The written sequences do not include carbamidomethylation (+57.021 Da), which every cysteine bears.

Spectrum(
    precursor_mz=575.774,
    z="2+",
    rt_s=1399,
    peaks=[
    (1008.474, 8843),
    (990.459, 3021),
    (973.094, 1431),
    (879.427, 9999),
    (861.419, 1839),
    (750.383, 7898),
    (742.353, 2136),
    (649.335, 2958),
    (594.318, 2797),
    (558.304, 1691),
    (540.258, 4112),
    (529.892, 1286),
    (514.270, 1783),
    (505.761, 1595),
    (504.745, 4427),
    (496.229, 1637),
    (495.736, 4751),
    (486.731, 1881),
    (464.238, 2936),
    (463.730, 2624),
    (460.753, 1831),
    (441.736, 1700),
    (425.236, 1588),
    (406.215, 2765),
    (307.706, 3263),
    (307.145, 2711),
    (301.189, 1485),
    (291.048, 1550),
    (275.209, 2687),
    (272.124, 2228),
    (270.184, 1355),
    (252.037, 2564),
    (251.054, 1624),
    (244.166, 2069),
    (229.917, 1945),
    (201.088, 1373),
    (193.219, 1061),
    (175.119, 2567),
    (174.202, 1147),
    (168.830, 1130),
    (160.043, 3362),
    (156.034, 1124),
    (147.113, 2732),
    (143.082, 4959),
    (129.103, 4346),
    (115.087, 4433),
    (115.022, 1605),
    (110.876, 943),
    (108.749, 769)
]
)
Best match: AAEETNMEKK
Estimated confidence: confident
Modifications: none
Monoisotopic mass: 1149.5336 Da
Intensity explained: 54%
Backbone bonds with an ion: 7 of 9
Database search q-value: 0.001
Organism: Homo sapiens
Neutral mass: 1149.533 Da
Residues the ladder does not order: N6-E8
Interpreted peaks: 147.113 [y1+ +K] | 275.209 [y2+ +K] | 649.335 [y5+ +NME] | 750.383 [y6+ +T] | 879.427 [y7+ +E] | 1008.474 [y8+ +E] | 504.745 [y8++] | 540.258 [y9++ +A] | 143.082 [b2+ +AA] | 272.124 [b3+ +E] | 129.103 [y1-H2O+] | 861.419 [y7-H2O+] | 990.459 [y8-H2O+] | 495.736 [y8-H2O++] | 496.229 [y8-NH3++] | 115.087 [a2+] | 201.088 [internal-AE]

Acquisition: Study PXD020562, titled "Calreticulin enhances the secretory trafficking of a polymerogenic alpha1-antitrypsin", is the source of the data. The sample derives from Homo sapiens. Sample conditions: strain: Huh7.5; material: hepatoma cells; treatment: transfected with eYFP-ATZ; extract: GFP-Trap pull-down of eYFP-ATZ. Digestion enzyme: trypsin. The experiment used HCD for fragmentation.